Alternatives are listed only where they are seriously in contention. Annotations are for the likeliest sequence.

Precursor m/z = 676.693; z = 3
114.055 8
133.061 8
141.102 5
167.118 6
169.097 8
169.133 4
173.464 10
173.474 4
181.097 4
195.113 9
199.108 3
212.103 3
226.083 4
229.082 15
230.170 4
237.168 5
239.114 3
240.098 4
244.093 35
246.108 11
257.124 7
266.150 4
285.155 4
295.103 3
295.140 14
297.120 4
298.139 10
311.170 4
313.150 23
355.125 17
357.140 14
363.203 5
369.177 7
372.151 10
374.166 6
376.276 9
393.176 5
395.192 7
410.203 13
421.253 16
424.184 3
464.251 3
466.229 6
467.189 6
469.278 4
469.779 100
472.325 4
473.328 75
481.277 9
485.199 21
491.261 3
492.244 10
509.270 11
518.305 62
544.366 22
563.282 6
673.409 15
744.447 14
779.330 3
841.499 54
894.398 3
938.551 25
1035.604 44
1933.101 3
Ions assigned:
y7²⁺ 469.779
y2 473.328
y8²⁺ 518.305
y6 841.499
y8 1035.604
int(DQ) 244.093
y7 938.551
int(PTN) 313.150
y3 544.366
b4 485.199
y6²⁺ 421.253
y4 673.409
b2 229.082
int(PTN-H2O) 295.140
y5 744.447
b3 357.140
int(PTNP) 410.203
int(PTNPV) 509.270
int(PPPAE) 492.244
int(DQQ) 372.151
int(PAE) 298.139
y1 376.276
int(PP) 195.113
int(PA) 169.097
b1 114.055
int(PAEA) 369.177
int(QQ) 257.124
int(PPAE) 395.192
int(PPAEA) 466.229
int(PP-CO) 167.118
int(PPPAEA) 563.282
b4-H2O 467.189
int(PPPA) 363.203
y2²⁺ 237.168
int(PA-CO) 141.102
int(PPA) 266.150
tag ion 230.170
int(NPV) 311.170
int(PT-H2O) 181.097
b8 894.398
int(PT) 199.108
b7-H2O 779.330
int(NP) 212.103
Leading candidate: [Acetyl]-ADQQPTNPVPPPAEAPK[TMT6plex] [near certain, 99%]
PTMs: acetylation on the N-terminus and a TMT 6/10/11-plex tag on K17; Share of listed intensity explained: 86%; Cleavages seen: 13 of 16; Protein: Probable aspartate--tRNA ligase, cytoplasmic (CTHT_0014660, G0S1S7); Neutral mass: 2027.057 Da; Order not shown by the fragments: P5-P8

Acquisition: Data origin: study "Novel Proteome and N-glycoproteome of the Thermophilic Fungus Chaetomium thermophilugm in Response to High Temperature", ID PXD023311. The sample analysed here came from Thermochaetoides thermophila. The peptides result from digestion with trypsin. Fragmentation by HCD; spectra measured on Q Exactive Plus.